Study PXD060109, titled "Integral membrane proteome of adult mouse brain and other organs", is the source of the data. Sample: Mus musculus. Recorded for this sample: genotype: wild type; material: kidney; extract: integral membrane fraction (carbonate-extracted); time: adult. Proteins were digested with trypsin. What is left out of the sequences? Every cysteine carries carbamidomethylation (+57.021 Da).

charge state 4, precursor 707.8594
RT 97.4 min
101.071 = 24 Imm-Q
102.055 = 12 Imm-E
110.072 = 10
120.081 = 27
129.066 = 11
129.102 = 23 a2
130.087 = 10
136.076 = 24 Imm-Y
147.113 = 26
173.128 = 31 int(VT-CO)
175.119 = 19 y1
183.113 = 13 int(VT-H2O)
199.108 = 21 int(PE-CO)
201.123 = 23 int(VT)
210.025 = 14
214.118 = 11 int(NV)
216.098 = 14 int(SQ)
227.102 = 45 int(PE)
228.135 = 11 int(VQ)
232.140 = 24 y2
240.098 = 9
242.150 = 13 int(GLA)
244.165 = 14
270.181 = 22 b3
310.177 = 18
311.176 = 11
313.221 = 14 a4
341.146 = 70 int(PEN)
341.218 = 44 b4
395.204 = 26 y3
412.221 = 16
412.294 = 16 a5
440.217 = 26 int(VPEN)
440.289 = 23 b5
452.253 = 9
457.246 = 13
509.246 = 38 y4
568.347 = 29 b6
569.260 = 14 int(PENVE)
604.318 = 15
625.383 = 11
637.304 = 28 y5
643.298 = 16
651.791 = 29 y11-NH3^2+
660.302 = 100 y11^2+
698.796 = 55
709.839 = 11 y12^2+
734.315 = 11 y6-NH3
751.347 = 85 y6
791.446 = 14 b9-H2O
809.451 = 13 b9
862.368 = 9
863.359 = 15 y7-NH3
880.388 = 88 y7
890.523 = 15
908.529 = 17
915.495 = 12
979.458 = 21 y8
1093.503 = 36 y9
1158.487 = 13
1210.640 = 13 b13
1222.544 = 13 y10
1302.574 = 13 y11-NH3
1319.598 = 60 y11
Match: VGLAVQGPSVSSQVTVPENVENQNYGR (99%)
PTMs: none
Molecular formula: C120H194N36O43
Monoisotopic mass: 2827.4100 Da
Error: -0.5 ppm
Explained intensity: 77%
Bonds covered: 18 of 26
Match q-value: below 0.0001
Neutral mass: 2827.408 Da